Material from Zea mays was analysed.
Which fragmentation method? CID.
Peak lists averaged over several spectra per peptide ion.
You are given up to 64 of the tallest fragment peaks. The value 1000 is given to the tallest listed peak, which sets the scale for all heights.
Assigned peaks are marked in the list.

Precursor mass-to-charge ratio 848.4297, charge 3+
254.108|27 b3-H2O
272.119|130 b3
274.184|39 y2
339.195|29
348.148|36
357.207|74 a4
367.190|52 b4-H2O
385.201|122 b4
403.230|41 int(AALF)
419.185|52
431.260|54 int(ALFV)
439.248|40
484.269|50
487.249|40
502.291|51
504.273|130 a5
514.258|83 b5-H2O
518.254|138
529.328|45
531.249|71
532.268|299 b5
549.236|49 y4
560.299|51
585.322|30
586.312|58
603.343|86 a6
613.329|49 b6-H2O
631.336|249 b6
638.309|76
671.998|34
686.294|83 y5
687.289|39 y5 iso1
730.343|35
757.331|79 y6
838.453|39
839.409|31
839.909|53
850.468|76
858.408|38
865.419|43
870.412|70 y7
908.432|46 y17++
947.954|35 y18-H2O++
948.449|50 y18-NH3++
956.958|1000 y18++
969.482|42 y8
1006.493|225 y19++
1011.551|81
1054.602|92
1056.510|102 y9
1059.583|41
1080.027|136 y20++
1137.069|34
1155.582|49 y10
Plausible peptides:
1. EAALFVPSGTMGNLVSVLAHC(cam)DVR, probability 99%
Modifications: carbamidomethylation on C21 | Chemical formula: C110H179N31O34S2 | Theoretical neutral mass: 2542.2672 Da | Intensity explained: 72% | Bonds covered: 13 of 23